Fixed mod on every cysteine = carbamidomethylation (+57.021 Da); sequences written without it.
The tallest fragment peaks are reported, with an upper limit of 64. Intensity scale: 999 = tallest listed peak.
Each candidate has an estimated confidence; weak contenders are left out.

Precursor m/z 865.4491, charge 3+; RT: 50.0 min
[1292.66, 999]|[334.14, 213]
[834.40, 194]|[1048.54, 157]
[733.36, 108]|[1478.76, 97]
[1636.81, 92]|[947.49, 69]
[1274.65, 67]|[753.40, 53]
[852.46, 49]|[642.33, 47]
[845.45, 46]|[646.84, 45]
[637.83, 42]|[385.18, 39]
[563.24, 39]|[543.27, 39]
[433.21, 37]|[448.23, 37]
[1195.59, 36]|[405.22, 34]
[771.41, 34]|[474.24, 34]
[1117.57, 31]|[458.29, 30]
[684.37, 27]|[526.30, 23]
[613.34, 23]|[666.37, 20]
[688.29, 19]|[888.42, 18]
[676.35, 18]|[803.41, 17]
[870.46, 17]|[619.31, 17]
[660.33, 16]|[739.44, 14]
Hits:
* ADFVPLPFASASVPFTITGLDWDK, highly likely, 90%
Elemental formula: C124H180N26O35 | Monoisotopic mass: 2593.3104 Da | Error: +5.8 ppm | Cleavages seen: 11 of 23 | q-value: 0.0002
Ions assigned: 563.24 is y_4; 733.36 is y_6; 834.40 is y_7; 947.49 is y_8; 474.24 is y_8(2+); 1048.54 is y_9; 1195.59 is y_10; 1292.66 is y_11; 646.84 is y_11(2+); 1478.76 is y_13; 1636.81 is y_15; 334.14 is b_3; 433.21 is b_4; 1274.65 is y_11-H2O; 637.83 is y_11-H2O(2+); 405.22 is a_4; 526.30 is PLPFA internal; 613.34 is PLPFAS internal

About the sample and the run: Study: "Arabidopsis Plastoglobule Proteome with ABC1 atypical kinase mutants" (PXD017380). The analysed material came from Arabidopsis thaliana. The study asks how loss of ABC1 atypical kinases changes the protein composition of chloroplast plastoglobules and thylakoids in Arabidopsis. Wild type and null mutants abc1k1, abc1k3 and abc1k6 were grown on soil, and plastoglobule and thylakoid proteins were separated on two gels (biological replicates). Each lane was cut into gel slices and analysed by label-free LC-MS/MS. Enzymatic digestion was performed using trypsin. Measured on Q Exactive.